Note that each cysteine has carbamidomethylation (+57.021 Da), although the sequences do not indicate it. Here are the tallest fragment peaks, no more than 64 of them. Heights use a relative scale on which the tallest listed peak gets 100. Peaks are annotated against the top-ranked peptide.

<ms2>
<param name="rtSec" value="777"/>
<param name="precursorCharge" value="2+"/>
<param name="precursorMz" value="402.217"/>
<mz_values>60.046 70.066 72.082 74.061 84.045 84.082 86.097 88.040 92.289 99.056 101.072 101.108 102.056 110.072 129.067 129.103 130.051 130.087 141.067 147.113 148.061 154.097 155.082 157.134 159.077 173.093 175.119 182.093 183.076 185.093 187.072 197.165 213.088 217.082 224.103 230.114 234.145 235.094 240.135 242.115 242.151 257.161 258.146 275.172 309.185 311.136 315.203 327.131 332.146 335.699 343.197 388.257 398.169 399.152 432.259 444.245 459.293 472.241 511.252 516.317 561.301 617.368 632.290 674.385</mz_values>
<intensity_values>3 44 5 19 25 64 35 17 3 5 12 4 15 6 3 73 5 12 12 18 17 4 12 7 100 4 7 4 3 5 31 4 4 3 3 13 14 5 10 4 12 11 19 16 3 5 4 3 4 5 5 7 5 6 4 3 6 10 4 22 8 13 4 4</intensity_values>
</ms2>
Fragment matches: 74.061 [Imm-T], 84.045 [Imm-Q-NH3], 84.082 [Imm-K-NH3], 86.097 [Imm-L/I], 88.040 [a1], 101.072 [Imm-Q], 101.108 [Imm-K], 129.103 [y1-H2O], 130.087 [y1-NH3], 147.113 [y1], 159.077 [a2], 187.072 [b2], 230.114 [int. ATG], 242.151 [int. GAI], 257.161 [y2-H2O], 258.146 [y2-NH3], 275.172 [y2], 309.185 [y6++], 327.131 [b4-H2O], 335.699 [y7-H2O++], 343.197 [int. TGAI], 388.257 [y3], 398.169 [b5-H2O], 459.293 [y4], 511.252 [b6-H2O], 516.317 [y5], 617.368 [y6]
Top hit: DATGAIQK [99%]
Modified residues: none
Matched intensity: 68%
Cleavages seen: 6 of 7
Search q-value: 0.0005
Observed mass: 802.419 Da

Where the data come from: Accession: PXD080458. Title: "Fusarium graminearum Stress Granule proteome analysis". Organism: Fusarium graminearum. Sample conditions: extract: stress granule-enriched fraction. Proteins were cut into peptides with trypsin. MS/MS acquired on Q Exactive.